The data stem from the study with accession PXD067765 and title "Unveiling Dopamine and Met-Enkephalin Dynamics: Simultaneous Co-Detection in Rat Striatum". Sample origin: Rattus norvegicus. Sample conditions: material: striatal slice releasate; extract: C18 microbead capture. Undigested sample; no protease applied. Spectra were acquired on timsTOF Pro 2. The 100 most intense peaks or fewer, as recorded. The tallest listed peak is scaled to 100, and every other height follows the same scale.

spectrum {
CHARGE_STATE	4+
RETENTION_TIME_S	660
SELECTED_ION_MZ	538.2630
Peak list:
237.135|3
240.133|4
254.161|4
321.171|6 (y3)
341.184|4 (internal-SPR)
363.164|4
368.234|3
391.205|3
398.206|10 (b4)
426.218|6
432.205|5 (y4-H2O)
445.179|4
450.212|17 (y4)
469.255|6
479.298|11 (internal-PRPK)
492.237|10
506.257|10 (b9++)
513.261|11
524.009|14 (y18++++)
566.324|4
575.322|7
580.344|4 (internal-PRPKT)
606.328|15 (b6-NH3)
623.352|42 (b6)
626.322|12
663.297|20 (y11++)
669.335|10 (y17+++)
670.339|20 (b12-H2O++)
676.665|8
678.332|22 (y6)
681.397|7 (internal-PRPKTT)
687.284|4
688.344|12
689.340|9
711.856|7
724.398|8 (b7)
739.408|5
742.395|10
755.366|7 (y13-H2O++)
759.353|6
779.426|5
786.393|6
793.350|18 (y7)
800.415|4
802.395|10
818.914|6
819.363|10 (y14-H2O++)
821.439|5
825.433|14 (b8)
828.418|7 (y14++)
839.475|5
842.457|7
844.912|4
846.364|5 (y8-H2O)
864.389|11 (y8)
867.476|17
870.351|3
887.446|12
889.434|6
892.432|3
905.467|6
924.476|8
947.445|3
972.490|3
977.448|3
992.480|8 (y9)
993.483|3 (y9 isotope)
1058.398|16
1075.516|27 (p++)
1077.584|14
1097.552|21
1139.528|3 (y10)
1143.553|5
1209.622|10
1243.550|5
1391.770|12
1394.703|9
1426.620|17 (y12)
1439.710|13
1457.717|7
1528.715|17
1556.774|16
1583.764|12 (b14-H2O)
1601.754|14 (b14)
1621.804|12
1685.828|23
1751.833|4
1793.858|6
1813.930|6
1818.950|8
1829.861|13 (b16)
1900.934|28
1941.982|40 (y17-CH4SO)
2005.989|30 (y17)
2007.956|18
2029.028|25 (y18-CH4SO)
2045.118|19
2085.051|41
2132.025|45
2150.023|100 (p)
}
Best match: GSPRPKTTWM[+15.9949]KADEVEKSS
How sure: 99%
Elemental formula: C91H148N26O32S; Protein: Beta-adducin (Add2, Q05764); Order not fixed by the main ion series: P3-R4, K17-S19